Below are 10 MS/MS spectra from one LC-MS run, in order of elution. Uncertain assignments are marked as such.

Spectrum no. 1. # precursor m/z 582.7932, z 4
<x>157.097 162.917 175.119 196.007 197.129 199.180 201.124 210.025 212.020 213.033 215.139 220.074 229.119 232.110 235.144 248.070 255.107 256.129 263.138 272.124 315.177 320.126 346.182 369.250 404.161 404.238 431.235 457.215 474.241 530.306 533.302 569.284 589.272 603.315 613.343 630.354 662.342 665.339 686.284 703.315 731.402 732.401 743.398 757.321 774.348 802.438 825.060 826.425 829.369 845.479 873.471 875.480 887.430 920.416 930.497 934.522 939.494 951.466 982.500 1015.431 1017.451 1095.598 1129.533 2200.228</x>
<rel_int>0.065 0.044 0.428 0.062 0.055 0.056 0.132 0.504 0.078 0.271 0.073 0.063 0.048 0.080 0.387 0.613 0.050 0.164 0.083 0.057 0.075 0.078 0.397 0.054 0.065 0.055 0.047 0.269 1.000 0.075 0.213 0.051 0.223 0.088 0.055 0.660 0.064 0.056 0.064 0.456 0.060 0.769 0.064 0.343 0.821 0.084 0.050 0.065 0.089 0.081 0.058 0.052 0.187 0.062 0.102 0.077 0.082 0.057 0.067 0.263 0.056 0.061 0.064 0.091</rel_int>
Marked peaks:
y1 +R 175.119
y3 +GN 346.182
y4 +Q 474.241
y5 +D 589.272
y6 +N 703.315
y7 +A 774.348
y8 +I 887.430
b2 +SC[+57.0215] 248.070
b4 +VG 404.161
y4-NH3 457.215
y6-NH3 686.284
y7-NH3 757.321
y9-H2O 982.500
a2 220.074
VG internal 157.097
VE-CO internal 201.124
VE internal 229.119
Hits:
  SC[+57.0215]VGVFQHGKVEIIANDQGNR, 0.90
Matched intensity: 47%; Neutral mass: 2327.144 Da; Stretches of unproven order: S1-C2, V3-G4, V5-I13, G19-N20

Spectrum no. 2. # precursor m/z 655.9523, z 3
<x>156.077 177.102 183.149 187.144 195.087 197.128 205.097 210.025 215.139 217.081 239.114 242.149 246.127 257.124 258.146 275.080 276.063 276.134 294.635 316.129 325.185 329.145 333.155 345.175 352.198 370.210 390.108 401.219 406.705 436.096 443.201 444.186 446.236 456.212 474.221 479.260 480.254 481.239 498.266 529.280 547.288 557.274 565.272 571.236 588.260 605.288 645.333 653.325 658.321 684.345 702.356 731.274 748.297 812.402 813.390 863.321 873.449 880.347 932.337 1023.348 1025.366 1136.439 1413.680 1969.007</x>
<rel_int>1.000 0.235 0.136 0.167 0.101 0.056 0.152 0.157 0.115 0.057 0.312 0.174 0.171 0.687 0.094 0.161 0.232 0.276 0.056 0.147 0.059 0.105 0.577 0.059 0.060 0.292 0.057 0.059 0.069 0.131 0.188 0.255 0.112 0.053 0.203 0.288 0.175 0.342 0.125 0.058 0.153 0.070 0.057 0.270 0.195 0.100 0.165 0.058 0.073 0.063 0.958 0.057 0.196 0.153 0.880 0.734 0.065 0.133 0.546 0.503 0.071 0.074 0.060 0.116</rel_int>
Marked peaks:
y1 +H 156.077
y2 +T 257.124
y3 +L 370.210
y4 +Q 498.266
y5 +F 645.333
y6 +G 702.356
b2 +KE 258.146
b3 +S 345.175
b4 +E 474.221
b5 +N 588.260
b5²⁺ 294.635
b6 +C[+57.0215] 748.297
b7 +D 863.321
b8 +C[+57.0215] 1023.348
b9 +L 1136.439
y2-H2O 239.114
y3-H2O 352.198
y4-H2O 480.254
y4-NH3 481.239
y6-H2O 684.345
y7-H2O 812.402
y7-NH3 813.390
y7-H2O²⁺ 406.705
b4-H2O 456.212
b5-NH3 571.236
b6-NH3 731.274
GF-CO internal 177.102
LT-CO internal 187.144
LT-H2O internal 197.128
GF internal 205.097
LT internal 215.139
ES internal 217.081
LQ internal 242.149
NC[+57.0215] internal 275.080
C[+57.0215]D internal 276.063
FQ internal 276.134
QGF internal 333.155
NC[+57.0215]D internal 390.108
C[+57.0215]DC[+57.0215] internal 436.096
LQGF internal 446.236
Hits:
  KESENC[+57.0215]DC[+57.0215]LQGFQLTH, 0.99
Matched intensity: 76%; Neutral mass: 1964.835 Da; Stretches of unproven order: K1-E2

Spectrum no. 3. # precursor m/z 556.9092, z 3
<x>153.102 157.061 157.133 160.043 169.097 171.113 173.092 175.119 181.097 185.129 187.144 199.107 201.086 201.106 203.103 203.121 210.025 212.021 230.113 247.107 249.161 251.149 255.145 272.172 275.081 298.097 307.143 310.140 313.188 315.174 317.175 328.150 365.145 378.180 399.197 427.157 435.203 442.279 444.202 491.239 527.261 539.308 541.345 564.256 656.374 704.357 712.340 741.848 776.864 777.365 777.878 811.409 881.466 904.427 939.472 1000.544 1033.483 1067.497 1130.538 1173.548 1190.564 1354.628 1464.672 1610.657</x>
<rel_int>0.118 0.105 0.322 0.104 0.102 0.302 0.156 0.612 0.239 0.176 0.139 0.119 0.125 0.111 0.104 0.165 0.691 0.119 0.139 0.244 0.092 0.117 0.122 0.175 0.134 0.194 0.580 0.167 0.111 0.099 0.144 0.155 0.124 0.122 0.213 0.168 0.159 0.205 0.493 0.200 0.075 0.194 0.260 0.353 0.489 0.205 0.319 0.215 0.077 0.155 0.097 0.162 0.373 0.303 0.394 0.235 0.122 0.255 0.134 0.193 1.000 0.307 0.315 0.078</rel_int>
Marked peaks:
y2 +C[+57.0215]K 307.143
y3 +H 444.202
y5 +FL 704.357
y7 +AE 904.427
y8 +Y 1067.497
b2 +NC[+57.0215] 275.081
Hits:
  NC[+57.0215]PTEYAEFLHC[+57.0215]K, 0.85
  something unlisted, 0.15
Matched intensity: 14%; Neutral mass: 1667.706 Da; Stretches of unproven order: N1-C2, P3-E5, A7-E8, F9-L10, C12-K13

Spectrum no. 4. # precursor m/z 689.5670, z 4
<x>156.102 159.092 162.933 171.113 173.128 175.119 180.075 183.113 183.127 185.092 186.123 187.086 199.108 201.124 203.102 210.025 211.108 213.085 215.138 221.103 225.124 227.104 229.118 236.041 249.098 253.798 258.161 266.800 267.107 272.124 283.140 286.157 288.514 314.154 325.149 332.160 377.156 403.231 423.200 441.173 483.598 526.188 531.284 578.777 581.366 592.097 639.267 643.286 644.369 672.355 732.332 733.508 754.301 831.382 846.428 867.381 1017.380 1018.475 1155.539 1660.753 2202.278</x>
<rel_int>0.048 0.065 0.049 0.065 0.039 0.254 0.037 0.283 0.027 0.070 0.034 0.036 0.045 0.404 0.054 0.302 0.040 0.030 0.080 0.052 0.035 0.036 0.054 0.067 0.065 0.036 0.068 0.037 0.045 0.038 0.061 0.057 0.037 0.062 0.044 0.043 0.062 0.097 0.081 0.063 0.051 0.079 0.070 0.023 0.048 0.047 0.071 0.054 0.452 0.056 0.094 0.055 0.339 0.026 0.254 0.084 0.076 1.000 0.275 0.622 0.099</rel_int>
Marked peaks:
y1 +R 175.119
y3 +LD 403.231
y4 +Q 531.284
y5 +L 644.369
y7 +SD 846.428
y9 +GD 1018.475
y10 +H 1155.539
y15 1660.753
b2 +EV 229.118
b8 867.381
b2-H2O 211.108
a2 201.124
GI internal 171.113
DP-CO internal 185.092
PT internal 199.108
DP internal 213.085
EH-H2O internal 249.098
EH internal 267.107
HGID internal 423.200
PTGSYH internal 643.286
Hits:
  EVISDEHGIDPTGSYHGDSDLQLDR, 0.90
Matched intensity: 58%; Neutral mass: 2754.239 Da; Stretches of unproven order: E1-V2, I3-G8, I9-D10, P11-Y15, G17-D18, S19-D20, L23-D24

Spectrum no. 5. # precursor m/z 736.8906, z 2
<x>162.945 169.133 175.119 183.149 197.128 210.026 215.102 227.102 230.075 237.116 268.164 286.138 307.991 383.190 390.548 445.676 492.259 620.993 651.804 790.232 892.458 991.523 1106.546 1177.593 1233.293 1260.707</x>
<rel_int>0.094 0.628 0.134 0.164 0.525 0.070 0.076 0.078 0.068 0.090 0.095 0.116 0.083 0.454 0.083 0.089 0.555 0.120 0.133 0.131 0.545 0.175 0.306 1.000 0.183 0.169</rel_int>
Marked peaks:
y1 +R 175.119
y4 +LTC 492.259
y8 892.458
y9 +V 991.523
y10 +D 1106.546
y11 +A 1177.593
b2 +VP 197.128
a2 169.133
DV internal 215.102
PVA internal 268.164
VAD internal 286.138
PVAD internal 383.190
Hits:
  VPVADVSVVDLTCR, 0.99
Matched intensity: 75%; Neutral mass: 1471.767 Da; Stretches of unproven order: V1-P2, S7-D10, L11-C13

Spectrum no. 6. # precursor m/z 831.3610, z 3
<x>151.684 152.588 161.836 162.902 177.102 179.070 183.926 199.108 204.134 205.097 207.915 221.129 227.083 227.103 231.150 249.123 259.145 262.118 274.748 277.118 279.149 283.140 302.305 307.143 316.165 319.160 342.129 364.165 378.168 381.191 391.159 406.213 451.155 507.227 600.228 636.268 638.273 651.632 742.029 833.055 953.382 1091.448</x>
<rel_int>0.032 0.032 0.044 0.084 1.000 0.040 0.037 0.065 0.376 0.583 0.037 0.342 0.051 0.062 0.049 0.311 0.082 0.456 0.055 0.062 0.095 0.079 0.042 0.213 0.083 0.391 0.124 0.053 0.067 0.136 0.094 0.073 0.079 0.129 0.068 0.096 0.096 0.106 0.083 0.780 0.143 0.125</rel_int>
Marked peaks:
y2 +GK 204.134
y3 +N[+0.9840] 319.160
y5 +GM 507.227
y6 +E 636.268
y9 +DAM 953.382
b2 +GF 205.097
b3 +G 262.118
a2 177.102
PE-CO internal 199.108
TF-CO internal 221.129
PE internal 227.103
TF internal 249.123
FE internal 277.118
PED internal 342.129
TFE internal 378.168
FEN internal 391.159
Hits:
  GFGFVTFENPEDAKDAMEGMN[+0.9840]GK, 0.85
  something unlisted, 0.15
Matched intensity: 62%; Neutral mass: 2491.061 Da; Stretches of unproven order: G1-F2, F4-K14, D15-M17, G19-M20, G22-K23

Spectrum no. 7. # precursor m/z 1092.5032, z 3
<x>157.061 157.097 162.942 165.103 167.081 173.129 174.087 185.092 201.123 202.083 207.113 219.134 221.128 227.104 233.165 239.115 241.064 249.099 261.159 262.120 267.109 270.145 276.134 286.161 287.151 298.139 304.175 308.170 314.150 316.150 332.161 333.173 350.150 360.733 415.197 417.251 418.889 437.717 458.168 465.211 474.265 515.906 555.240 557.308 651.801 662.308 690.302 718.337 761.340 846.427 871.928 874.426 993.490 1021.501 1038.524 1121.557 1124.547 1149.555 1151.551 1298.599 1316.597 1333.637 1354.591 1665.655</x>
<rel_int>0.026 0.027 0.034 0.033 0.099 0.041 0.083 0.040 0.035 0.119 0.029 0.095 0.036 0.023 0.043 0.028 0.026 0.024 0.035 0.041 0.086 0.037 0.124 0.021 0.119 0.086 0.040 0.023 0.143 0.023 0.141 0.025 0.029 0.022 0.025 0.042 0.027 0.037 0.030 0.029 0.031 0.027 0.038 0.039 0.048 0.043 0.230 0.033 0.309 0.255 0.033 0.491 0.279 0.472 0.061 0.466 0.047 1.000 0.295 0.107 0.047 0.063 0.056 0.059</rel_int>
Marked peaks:
y2 +SI 219.134
y3 +N 333.173
b2 +FR 304.175
b5 +C[+57.0215]PE 690.302
b6 +A 761.340
b7 +L 874.426
b7²⁺ 437.717
b8 +F 1021.501
b9 +Q 1149.555
b11 +PS 1333.637
y2-H2O 201.123
y3-NH3 316.150
b2-NH3 287.151
b11-NH3 1316.597
a5 662.308
a7 846.427
a9 1121.557
PS-CO internal 157.097
PS-H2O internal 167.081
NS-CO internal 174.087
PS internal 185.092
NS internal 202.083
PE internal 227.104
LF-CO internal 233.165
HE-CO internal 239.115
HE-H2O internal 249.099
LF internal 261.159
FN internal 262.120
HE internal 267.109
FQ internal 276.134
PEA internal 298.139
GIH internal 308.170
PSF-H2O internal 314.150
PSF internal 332.161
C[+57.0215]PEA internal 458.168
Hits:
  FRC[+57.0215]PEALFQPSFLGMESC[+57.0215]GIHETTFNSI, 0.45
  FRC[+57.0215]PEAIFQPSFLGMESC[+57.0215]GIHETTFNSI, 0.45
These differ only by I and L, which have the same mass.
Neutral mass: 3274.488 Da

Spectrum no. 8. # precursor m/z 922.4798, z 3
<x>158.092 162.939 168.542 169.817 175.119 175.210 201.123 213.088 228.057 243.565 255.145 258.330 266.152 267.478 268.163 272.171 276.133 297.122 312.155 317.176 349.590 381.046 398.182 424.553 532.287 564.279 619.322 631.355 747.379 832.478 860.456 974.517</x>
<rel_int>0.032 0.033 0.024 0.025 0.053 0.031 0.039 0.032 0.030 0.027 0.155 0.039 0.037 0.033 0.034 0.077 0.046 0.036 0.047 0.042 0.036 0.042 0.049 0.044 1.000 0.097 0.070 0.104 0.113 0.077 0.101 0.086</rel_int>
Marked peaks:
y1 +R 175.119
y2 +P 272.171
y4 +PY 532.287
y5 +V 631.355
b2 +SL 201.123
b5 +RFD 619.322
b7 +GA 747.379
b8 +L 860.456
b9 +N 974.517
y1-NH3 158.092
y2-NH3 255.145
FQ internal 276.133
Hits:
  SLRFDGALNVDLTEFQTNLVPYPR, 0.90
Matched intensity: 70%; Neutral mass: 2764.418 Da; Stretches of unproven order: S1-L2, R3-D5, G6-A7, V10-L19, P21-Y22

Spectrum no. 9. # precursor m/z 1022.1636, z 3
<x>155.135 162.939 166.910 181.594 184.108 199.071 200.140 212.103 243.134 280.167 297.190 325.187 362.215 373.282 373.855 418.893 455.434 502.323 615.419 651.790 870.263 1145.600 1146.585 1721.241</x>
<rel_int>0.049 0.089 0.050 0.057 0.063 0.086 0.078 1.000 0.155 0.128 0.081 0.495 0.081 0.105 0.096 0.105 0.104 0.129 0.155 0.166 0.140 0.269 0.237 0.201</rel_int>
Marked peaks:
y3 +LIK 373.282
y4 +E 502.323
y5 +L 615.419
y10 1145.600
Hits:
  YGQDATNVGDEGGFAPNILENSEALELIK, 0.60
  something unlisted, 0.40
Neutral mass: 3063.469 Da

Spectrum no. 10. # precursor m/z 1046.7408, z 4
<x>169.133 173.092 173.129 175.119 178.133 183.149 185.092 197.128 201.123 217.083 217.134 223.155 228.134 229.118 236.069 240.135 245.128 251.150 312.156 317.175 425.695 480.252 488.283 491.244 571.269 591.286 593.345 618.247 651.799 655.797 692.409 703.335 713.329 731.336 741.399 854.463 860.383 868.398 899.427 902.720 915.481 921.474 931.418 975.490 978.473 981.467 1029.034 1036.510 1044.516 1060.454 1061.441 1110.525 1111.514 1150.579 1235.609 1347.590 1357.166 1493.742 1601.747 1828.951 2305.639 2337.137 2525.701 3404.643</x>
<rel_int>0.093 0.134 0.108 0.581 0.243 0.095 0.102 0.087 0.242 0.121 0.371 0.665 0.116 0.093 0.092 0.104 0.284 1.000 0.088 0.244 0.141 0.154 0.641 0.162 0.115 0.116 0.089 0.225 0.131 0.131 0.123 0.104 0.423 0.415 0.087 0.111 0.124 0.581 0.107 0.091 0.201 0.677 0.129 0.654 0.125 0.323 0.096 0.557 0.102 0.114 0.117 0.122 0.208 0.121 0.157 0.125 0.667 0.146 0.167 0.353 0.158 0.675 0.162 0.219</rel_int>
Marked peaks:
y1 +R 175.119
y4 +VVD 488.283
y8 975.490
y15 1828.951
y19 2337.137
b2 +HL 251.150
b6 731.336
b7 +H 868.398
b8 +I 981.467
b8²⁺ 491.244
b9 +E 1110.525
b10²⁺ +A 591.286
b11²⁺ +E 655.797
b22²⁺ 1347.590
b6-H2O 713.329
b7-H2O²⁺ 425.695
a2 223.155
LS-CO internal 173.129
LS internal 201.123
SE internal 217.083
PF-CO internal 217.134
LN internal 228.134
DL internal 229.118
PF internal 245.128
Hits:
  HLSEYTHIEAEC[+57.0215]PFMTYEDLLNRLEDLVC[+57.0215]DVVDR via the M+2 peak, 0.65
  HLSEYTHIEAEC[+57.0215]PFMTYEDLLN[+0.9840]RLEDLVC[+57.0215]DVVDR via the M+1 peak, 0.25
  something unlisted, 0.10
The extra dalton could be deamidation or an isotope peak.
Neutral mass: 4182.934 Da (M+2 peak)

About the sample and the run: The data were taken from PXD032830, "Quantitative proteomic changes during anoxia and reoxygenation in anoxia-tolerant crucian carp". Sample details: organism: Carassius carassius. Digestion: trypsin. Note that the instrument was Q Exactive.